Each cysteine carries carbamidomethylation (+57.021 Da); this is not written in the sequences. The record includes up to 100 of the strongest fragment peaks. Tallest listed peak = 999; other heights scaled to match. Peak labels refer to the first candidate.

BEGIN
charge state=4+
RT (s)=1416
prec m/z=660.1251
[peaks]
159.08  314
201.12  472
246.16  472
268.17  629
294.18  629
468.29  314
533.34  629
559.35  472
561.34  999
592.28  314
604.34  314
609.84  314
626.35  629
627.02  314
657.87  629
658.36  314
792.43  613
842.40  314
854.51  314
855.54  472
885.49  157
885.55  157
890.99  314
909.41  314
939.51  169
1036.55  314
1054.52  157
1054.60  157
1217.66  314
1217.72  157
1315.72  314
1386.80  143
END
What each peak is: 201.12 -> b2; 268.17 -> internal PAV; 468.29 -> b5; 626.35 -> y18 3+; 657.87 -> y12 2+; 792.43 -> y15 2+; 1217.66 -> y11
Possible peptides:
#1 SIPAVPPVPPVPTAPPVHPVQQSTPK (prob. 0.60)
#2 anything else (prob. 0.40)
Neutral mass: 2636.471 Da

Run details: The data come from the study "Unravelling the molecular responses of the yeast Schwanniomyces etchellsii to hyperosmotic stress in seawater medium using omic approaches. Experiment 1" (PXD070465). Sample conditions: organism: Schwanniomyces etchellsii; strain: CECT 11406; material: yeast cells. The proteins were cleaved with trypsin. Data acquired on TripleTOF 6600+.